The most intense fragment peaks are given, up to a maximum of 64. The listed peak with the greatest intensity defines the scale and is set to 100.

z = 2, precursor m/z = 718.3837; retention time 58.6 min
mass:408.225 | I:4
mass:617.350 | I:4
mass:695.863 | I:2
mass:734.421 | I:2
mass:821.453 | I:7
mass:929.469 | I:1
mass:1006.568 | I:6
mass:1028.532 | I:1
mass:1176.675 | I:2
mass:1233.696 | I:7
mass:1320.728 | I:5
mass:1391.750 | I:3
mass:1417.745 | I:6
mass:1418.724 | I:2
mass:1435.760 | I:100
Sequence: DSGGLK[Carbamidomethyl]SINVFGGK
Confidence: 90%
PTMs: carbamidomethylation on K6; Chemical formula: C62H102N18O21; Calculated monoisotopic mass: 1434.7467 Da; Bonds covered: 8 of 13
Peak assignments:
mass:408.225 | I:4 | id:y4
mass:617.350 | I:4 | id:y12^2
mass:695.863 | I:2 | id:unknown
mass:734.421 | I:2 | id:y7
mass:821.453 | I:7 | id:y8
mass:929.469 | I:1 | id:b9
mass:1006.568 | I:6 | id:y9
mass:1028.532 | I:1 | id:b10
mass:1176.675 | I:2 | id:y11
mass:1233.696 | I:7 | id:y12
mass:1320.728 | I:5 | id:y13
mass:1391.750 | I:3 | id:unknown
mass:1417.745 | I:6 | id:unknown
mass:1418.724 | I:2 | id:unknown
mass:1435.760 | I:100 | id:prec

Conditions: Digestion of the proteins employed trypsin. The peptides were measured on timsTOF HT.